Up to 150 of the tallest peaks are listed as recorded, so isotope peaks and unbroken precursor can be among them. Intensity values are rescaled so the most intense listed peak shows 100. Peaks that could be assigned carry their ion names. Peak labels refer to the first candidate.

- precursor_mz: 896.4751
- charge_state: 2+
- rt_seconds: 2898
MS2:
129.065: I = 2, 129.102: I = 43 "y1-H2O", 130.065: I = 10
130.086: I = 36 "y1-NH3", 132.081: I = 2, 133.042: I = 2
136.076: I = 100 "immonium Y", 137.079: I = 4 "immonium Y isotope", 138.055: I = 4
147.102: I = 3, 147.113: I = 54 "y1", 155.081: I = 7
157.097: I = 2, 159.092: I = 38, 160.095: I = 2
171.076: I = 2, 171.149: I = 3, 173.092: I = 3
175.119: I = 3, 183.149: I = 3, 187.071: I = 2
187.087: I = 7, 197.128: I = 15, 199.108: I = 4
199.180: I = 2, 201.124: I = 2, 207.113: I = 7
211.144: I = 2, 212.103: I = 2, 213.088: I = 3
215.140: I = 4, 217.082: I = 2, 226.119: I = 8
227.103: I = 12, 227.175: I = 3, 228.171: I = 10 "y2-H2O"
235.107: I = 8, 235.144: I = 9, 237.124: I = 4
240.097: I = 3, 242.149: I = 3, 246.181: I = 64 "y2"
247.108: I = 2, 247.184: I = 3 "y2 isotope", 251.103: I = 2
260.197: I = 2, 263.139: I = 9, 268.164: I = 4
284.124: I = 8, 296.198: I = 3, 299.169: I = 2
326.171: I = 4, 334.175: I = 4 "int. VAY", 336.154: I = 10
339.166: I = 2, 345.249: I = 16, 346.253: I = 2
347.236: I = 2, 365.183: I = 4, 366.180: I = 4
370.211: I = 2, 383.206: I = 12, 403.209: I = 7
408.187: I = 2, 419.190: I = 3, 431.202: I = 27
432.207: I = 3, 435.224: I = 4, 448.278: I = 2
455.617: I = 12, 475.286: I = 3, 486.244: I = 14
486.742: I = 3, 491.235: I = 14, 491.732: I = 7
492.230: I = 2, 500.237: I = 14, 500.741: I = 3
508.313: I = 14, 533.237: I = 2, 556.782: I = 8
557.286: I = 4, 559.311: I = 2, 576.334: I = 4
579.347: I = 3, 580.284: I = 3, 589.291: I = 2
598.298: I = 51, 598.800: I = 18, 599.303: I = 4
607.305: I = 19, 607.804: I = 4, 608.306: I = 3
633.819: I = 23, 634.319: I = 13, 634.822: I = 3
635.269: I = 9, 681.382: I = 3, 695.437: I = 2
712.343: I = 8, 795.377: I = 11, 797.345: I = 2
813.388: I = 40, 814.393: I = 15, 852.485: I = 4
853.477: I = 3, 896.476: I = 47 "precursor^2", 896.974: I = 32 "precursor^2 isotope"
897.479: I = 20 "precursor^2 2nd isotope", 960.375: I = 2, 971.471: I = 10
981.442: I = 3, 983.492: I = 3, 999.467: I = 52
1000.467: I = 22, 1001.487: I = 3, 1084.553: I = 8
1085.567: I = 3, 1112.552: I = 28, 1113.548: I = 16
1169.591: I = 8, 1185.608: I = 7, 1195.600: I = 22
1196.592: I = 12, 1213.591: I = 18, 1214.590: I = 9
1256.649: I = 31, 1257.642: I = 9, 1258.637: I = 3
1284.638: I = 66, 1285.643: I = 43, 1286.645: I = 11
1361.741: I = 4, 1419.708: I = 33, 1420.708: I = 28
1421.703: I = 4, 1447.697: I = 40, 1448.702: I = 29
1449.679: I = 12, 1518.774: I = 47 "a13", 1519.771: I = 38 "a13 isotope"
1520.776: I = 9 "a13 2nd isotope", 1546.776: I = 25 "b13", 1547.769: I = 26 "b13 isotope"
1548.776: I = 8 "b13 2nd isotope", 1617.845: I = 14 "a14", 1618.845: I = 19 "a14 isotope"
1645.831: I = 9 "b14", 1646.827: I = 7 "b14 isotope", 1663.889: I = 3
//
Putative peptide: SSVAYAMRQ(deam)YFLKVK [low]

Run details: Sample organism: Homo sapiens. Extracellular vesicles isolated from the culture of Merkel cell carcinoma cell lines; proteins digested and analysed by LC-MS/MS on a Q Exactive. Digest: trypsin. The fragmentation method was HCD.